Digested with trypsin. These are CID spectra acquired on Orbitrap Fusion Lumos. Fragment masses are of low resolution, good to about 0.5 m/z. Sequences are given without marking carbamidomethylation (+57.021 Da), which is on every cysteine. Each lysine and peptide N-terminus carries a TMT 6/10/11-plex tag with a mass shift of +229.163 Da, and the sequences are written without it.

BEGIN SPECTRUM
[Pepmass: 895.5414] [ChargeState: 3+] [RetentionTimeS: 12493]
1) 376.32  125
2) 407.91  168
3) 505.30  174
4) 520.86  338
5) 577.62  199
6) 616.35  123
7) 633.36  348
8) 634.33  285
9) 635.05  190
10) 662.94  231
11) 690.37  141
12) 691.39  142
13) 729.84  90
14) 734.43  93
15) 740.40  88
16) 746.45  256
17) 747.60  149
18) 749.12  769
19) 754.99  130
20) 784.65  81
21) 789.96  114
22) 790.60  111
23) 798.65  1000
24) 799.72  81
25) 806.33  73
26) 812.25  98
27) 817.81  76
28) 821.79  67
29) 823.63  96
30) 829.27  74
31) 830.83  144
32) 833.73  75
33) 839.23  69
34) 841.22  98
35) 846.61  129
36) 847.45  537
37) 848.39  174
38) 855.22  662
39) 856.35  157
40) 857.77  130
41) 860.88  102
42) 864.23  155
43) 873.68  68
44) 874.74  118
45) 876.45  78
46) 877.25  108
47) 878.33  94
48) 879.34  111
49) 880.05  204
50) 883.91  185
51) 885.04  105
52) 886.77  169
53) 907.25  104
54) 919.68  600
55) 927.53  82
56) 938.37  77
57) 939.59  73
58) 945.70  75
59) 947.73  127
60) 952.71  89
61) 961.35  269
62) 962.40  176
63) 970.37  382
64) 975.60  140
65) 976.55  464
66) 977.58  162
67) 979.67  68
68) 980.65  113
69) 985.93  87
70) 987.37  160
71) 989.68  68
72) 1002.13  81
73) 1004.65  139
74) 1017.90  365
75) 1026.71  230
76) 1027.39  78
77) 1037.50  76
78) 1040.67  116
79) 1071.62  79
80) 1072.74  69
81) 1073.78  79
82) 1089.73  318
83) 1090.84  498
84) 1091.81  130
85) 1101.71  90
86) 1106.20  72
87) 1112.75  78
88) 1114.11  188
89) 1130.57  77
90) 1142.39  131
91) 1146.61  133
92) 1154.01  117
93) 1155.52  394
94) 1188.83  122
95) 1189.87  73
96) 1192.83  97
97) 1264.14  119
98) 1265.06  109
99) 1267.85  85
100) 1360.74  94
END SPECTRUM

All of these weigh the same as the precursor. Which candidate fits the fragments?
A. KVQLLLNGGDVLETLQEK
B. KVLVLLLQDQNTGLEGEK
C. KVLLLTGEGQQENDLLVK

A
Ion matches (b and y): 28 for A, 7 for B and 7 for C.

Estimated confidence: 0.99
What each peak is:
- y1, 376.32
- b3²⁺, 407.91
- y2, 505.30
- b5²⁺, 520.86
- b6²⁺, 577.62
- y3-NH3, 616.35
- y3, 633.36
- b8²⁺, 662.94
- b9²⁺, 691.39
- y4, 746.45
- y4 13C, 747.60
- b10²⁺, 749.12
- b11²⁺, 798.65
- y5, 847.45
- y5 13C, 848.39
- b12²⁺, 855.22
- b13²⁺, 919.68
- b14²⁺, 970.37
- y6, 976.55
- y6 13C, 977.58
- b15²⁺, 1026.71
- b5, 1040.67
- y7-H2O, 1071.62
- y7, 1089.73
- b16²⁺, 1090.84
- b17²⁺, 1155.52
- y8, 1188.83
- y8 13C, 1189.87
- b7, 1267.85
- y10, 1360.74